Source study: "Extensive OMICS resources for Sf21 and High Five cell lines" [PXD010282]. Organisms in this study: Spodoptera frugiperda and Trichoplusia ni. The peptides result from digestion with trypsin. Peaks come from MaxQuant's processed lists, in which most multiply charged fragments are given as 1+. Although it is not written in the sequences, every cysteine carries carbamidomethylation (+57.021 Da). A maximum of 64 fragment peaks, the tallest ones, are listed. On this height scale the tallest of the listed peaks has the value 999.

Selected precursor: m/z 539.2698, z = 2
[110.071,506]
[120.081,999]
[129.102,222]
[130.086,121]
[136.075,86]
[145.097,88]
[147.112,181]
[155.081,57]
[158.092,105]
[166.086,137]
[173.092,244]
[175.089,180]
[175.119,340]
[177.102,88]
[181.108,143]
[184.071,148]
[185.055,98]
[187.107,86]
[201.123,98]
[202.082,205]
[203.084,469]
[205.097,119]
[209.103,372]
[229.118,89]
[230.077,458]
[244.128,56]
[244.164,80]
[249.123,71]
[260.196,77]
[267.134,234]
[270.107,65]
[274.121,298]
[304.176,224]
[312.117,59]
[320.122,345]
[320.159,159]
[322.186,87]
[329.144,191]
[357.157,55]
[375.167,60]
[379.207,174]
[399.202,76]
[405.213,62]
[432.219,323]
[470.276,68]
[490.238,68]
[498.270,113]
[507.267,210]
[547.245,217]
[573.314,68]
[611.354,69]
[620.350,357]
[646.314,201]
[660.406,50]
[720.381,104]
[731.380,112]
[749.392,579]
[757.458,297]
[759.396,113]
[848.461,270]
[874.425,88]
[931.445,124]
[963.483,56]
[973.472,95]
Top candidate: NDVELQGFR (prob. 99%)
Mods: none
Molecular formula: C46H72N14O16
Matched intensity: 39%
Cleavages seen: 8 of 8
Residues whose order the peaks leave open: none
Annotated peaks:
120.081 Imm-F
749.392 y6
230.077 b2
620.350 y5
175.119 y1
848.461 y7
304.176 y2-H2O
507.267 y4
202.082 a2
329.144 b3
379.207 y3
731.380 y6-H2O
158.092 y1-NH3
322.186 y2
490.238 y4-NH3
312.117 b3-NH3
963.483 y8